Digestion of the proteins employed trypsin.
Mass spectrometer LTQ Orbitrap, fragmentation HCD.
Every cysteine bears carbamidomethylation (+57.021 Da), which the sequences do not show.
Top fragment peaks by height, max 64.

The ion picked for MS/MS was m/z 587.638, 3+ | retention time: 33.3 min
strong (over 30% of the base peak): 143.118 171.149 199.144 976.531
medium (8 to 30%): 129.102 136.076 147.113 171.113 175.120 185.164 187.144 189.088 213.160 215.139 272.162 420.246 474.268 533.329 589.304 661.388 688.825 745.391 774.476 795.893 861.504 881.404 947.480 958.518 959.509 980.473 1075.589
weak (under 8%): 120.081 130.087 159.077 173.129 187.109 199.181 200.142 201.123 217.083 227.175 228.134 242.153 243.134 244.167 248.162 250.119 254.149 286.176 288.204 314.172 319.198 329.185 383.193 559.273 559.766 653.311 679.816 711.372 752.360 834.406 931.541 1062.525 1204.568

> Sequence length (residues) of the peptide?
It contains 16 residues.

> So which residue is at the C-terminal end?
The residue is arginine (R).

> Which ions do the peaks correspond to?
175.120 y1; 474.268 y4; 589.304 y5; 752.360 y6; 881.404 y7; 980.473 y8; 559.273 y9++; 1204.568 y10; 653.311 y11++; 688.825 y12++; 795.893 y14++; 171.113 b2; 272.162 b3; 679.816 y12-H2O++; 254.149 b3-H2O; 143.118 a2; 244.167 a3; 286.176 internal TIA; 136.076 immonium Y

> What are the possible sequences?
GITIATSHVEYDTPTR
Assignment confidence: 0.99

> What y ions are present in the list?
y1, y4, y5, y6, y7, y8, y9, y10, y11, y12 and y14.

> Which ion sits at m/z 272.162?
What appears at m/z 272.162 is b3, namely the first 3 residues (GIT), charge 1+.

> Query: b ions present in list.
b2 and b3.

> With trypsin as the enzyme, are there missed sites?
Missed cleavages: none.